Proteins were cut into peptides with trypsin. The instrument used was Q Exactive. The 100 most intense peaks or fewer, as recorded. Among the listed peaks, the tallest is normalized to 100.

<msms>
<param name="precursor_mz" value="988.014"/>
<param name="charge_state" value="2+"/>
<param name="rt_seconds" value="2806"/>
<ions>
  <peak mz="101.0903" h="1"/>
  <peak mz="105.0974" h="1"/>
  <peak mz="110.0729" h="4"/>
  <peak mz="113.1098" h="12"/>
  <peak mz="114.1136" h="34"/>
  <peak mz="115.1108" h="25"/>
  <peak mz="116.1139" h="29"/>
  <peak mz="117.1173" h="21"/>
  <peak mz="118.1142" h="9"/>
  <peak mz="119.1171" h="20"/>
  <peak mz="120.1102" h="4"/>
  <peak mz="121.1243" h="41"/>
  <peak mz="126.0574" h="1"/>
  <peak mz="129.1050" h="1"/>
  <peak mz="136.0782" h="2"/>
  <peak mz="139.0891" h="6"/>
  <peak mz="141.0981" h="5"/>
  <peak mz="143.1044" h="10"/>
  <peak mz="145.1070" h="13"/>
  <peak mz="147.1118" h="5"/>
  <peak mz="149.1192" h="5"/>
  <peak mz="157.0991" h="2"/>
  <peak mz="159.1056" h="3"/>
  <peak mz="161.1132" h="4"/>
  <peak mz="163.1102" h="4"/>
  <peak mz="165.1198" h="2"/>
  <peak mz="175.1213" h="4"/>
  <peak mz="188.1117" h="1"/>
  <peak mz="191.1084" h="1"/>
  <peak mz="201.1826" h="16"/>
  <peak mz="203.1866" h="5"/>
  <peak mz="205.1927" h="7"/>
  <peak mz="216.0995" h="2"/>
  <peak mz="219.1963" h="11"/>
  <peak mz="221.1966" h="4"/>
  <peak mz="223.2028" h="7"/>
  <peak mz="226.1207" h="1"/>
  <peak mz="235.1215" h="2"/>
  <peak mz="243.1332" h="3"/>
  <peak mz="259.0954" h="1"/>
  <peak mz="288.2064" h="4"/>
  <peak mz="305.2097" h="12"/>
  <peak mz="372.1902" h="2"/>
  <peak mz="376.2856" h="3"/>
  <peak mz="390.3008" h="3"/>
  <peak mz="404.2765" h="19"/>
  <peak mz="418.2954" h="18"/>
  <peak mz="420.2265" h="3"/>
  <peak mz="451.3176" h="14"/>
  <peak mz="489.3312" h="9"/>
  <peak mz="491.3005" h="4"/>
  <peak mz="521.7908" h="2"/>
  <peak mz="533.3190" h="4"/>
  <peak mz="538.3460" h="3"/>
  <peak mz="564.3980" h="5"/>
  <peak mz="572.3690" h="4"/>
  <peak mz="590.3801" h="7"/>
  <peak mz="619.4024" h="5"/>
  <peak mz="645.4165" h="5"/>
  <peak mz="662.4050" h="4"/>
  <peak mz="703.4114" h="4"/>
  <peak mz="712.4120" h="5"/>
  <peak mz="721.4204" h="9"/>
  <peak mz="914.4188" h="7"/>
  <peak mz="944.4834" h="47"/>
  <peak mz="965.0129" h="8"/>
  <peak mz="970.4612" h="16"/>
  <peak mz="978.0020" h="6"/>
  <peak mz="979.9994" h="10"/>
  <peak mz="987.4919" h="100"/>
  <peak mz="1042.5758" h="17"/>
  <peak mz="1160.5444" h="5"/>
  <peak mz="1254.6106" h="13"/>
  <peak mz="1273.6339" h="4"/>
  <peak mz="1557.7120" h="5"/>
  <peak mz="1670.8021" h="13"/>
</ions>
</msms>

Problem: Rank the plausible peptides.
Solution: {"[iTRAQ8plex]-LATMPDNTDSSSK[iTRAQ8plex]": "confident"}

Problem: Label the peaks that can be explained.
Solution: y1 = 451.3176, y2 = 538.3460, y4 = 712.4120, y9 = 1254.6106, b1 = 418.2954, b2 = 489.3312, b3 = 590.3801, b4 = 721.4204, b3-H2O = 572.3690, b4-H2O = 703.4114, a1 = 390.3008, intact tag = 305.2097, reporter ion = 113.1098, reporter ion = 114.1136, reporter ion = 115.1108, reporter ion = 116.1139, reporter ion = 117.1173, reporter ion = 118.1142, reporter ion = 119.1171, reporter ion = 120.1102

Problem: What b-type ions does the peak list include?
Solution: b1, b2, b3 and b4.

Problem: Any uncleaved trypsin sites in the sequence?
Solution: No, none.

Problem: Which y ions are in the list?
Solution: y1, y2, y4 and y9.